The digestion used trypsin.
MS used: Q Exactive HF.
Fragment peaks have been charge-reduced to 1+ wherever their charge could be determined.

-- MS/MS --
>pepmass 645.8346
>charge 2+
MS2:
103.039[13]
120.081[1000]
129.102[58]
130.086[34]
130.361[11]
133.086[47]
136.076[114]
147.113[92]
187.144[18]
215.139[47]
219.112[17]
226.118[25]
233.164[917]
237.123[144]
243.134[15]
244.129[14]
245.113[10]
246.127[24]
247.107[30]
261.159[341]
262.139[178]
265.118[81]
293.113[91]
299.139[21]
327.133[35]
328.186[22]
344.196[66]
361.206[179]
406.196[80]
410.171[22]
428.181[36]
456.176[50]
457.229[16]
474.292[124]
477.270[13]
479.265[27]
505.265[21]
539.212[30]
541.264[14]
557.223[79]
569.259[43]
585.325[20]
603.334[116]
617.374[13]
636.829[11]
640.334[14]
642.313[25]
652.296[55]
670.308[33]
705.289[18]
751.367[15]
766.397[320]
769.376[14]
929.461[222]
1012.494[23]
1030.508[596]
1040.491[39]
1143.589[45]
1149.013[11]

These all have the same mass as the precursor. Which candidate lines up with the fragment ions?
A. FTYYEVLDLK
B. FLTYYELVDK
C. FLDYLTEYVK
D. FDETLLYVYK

B: FLTYYELVDK.

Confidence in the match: 99%
Annotation: 147.113 (y1 +K), 262.139 (y2 +D), 361.206 (y3 +V), 474.292 (y4 +L), 603.334 (y5 +E), 766.397 (y6 +Y), 929.461 (y7 +Y), 1030.508 (y8 +T), 1143.589 (y9 +L), 261.159 (b2 +FL), 129.102 (y1-H2O), 130.086 (y1-NH3), 244.129 (y2-H2O), 245.113 (y2-NH3), 585.325 (y5-H2O), 1012.494 (y8-H2O), 344.196 (b3-H2O), 233.164 (a2), 636.829 (parent-H2O++), 187.144 (internal-LT-CO), 215.139 (internal-LT), 237.123 (internal-TY-CO), 243.134 (internal-EL), 247.107 (internal-TY-H2O), 265.118 (internal-TY), 293.113 (internal-YE), 299.139 (internal-YY-CO), 327.133 (internal-YY), 328.186 (internal-LVD), 406.196 (internal-YEL), 410.171 (internal-TYY-H2O), 428.181 (internal-TYY), 456.176 (internal-YYE), 457.229 (internal-ELVD), 505.265 (internal-YELV), 541.264 (internal-LTYY), 557.223 (internal-TYYE), 569.259 (internal-YYEL), 120.081 (imm(F)), 136.076 (imm(Y))